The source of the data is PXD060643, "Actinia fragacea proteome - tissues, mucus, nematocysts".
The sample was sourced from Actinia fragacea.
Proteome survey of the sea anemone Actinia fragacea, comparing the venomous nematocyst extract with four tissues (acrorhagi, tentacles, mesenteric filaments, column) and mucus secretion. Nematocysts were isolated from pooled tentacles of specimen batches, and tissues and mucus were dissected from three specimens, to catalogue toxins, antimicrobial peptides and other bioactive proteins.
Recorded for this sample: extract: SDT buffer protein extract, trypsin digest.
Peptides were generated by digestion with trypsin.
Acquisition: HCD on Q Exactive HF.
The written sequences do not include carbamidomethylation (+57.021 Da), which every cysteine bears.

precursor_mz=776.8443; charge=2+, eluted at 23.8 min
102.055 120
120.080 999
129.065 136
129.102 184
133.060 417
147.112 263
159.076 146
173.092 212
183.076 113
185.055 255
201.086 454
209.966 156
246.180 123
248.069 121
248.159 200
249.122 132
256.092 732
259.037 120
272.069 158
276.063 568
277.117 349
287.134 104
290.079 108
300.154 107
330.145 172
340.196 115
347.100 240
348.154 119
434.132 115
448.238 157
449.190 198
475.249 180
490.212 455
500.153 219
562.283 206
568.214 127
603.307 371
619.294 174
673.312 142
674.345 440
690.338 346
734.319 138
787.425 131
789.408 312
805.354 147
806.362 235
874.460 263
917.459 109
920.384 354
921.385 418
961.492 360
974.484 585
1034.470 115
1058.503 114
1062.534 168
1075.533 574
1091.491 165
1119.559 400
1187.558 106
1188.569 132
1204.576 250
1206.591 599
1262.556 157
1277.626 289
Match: DCASGTSSLAGANDVK (99%)
Formula: C60H101N19O27S; Calculated mass: 1551.6835 Da; Explained intensity: 30%; Backbone bonds with an ion: 12 of 15; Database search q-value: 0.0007; Protein match: Sushi, von Willebrand factor type A, EGF and pentraxin domain-containing protein 1-like (LOC116304347, A0A6P8IUS3); Location: 693-708; Order taken from the database: D1-C2, G11-A12, N13-D14
Assignments:
y(1) +K	147.112
y(2) +V	246.180
y(4) +ND	475.249
y(6) +GA	603.307
y(7) +A	674.345
y(8) +L	787.425
y(9) +S	874.460
y(10) +S	961.492
y(11) +T	1062.534
y(12) +G	1119.559
y(13) +S	1206.591
y(14) +A	1277.626
b(2) +DC	276.063
b(3) +A	347.100
b(4) +S	434.132
y(1)-H2O	129.102
a(2)	248.069
Probably co-isolated: ECGNGIDADAVNCR/2 at m/z 775.81, with b(2) 290.079, y(3) 449.190, y(5) 619.294, y(6) 734.319, y(7) 805.354, y(8) 920.384